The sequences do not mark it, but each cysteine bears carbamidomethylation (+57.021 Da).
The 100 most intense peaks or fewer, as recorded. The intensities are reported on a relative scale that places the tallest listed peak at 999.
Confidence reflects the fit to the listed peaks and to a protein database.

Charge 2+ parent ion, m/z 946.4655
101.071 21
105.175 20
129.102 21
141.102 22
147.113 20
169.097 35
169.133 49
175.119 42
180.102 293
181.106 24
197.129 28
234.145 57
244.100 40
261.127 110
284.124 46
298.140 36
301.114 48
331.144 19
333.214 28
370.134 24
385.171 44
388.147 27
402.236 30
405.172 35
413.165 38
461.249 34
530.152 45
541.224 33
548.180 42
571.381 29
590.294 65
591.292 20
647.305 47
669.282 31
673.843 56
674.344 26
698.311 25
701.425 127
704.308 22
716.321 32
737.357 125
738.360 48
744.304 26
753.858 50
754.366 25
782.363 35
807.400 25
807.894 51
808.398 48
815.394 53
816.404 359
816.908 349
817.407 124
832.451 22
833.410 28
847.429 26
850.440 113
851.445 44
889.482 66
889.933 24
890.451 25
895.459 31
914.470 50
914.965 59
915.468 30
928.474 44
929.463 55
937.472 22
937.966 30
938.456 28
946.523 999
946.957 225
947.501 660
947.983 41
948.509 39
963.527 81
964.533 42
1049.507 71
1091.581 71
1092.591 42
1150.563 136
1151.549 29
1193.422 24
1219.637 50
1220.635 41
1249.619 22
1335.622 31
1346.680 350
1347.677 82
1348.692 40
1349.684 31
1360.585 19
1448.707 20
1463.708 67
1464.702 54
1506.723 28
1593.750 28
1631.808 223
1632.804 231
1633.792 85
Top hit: LM[Oxidation]PADEQQLLFENTAR, near certain, 99%
Elemental formula: C81H130N22O28S
Monoisotopic mass: 1890.9146 Da
Mass error: +1.0 ppm
Matched intensity: 38%
Measured neutral mass: 1890.916 Da
Marked peaks:
101.071,Imm-Q
175.119,y1
197.129,b2-CH4SO
261.127,b2
284.124,internal PAD
413.165,internal PADE
461.249,y4
541.224,internal PADEQ
590.294,y5
669.282,internal PADEQQ
737.357,y6
738.360,y6 13C
807.400,y14-H2O^2
807.894,y14-NH3^2
808.398,y14-NH3^2 13C
816.404,y14^2
816.908,y14^2 13C
817.407,y14^2 13C2
833.410,y7-NH3
850.440,y7
851.445,y7 13C
889.933,y15^2
914.470,prec-CH4SO^2
914.965,prec-CH4SO^2 13C
915.468,prec-CH4SO^2 13C2
937.472,prec-H2O^2
937.966,prec-NH3^2
963.527,y8
964.533,y8 13C
1091.581,y9
1092.591,y9 13C
1219.637,y10
1220.635,y10 13C
1463.708,y12
1464.702,y12 13C
1631.808,y14
1632.804,y14 13C

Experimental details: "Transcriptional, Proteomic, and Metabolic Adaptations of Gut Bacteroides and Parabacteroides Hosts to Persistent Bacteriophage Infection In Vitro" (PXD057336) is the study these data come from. The peptides result from digestion with trypsin. Instrument: Orbitrap Exploris 480 (fragmentation by HCD).